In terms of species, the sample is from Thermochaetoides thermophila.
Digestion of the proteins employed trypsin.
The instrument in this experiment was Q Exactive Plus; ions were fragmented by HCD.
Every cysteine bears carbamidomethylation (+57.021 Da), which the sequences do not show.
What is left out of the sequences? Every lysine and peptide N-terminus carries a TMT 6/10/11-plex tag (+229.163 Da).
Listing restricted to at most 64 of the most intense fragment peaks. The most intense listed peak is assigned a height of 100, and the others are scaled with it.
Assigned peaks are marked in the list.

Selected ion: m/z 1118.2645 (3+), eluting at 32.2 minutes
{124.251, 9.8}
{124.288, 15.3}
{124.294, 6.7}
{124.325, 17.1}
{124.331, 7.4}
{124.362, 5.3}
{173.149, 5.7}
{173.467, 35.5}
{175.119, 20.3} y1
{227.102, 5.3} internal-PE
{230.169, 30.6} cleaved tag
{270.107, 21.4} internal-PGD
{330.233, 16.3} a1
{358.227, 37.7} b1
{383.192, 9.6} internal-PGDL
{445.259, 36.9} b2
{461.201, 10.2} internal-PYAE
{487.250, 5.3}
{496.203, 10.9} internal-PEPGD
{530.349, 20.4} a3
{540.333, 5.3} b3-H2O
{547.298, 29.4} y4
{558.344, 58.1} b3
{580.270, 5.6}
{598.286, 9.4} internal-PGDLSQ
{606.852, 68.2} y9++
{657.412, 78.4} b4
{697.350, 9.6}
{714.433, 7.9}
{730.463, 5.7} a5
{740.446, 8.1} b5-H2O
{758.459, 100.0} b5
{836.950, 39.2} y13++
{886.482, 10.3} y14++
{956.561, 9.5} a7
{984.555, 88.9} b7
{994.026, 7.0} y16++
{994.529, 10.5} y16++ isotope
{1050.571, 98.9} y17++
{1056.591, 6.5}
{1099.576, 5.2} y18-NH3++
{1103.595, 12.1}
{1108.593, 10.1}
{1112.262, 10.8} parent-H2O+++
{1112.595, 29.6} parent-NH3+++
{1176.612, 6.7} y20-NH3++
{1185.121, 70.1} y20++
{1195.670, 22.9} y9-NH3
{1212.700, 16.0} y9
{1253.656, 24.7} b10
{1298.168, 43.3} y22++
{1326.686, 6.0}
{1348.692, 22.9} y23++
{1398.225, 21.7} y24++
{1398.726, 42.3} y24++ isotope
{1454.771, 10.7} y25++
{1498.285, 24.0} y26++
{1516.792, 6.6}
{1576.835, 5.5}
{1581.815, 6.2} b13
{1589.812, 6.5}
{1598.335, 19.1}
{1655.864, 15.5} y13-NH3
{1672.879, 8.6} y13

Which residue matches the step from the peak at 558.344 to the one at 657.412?
The peaks are 99.068 apart, matching valine (V) with residue mass 99.068.

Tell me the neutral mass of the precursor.
3351.772 Da, i.e. (m/z − 1.00728) × 3.

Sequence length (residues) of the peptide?
27 residues long.

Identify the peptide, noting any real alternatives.
  QSIVTPEPGDLSQVPYAEPLWLRPQFR, probability 99%

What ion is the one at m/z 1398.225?
That's y24++ at m/z 1398.225, in other words the last 24 residues (VTPEPGDLSQVPYAEPLWLRPQFR), charge 2+.

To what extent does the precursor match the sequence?
A theoretical m/z of 1118.2679 puts the error at -3.0 ppm.

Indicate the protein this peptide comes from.
Acyl-CoA dehydrogenase-like protein (CTHT_0063350, G0SED4, Chaetomium thermophilum), residues 88 to 114.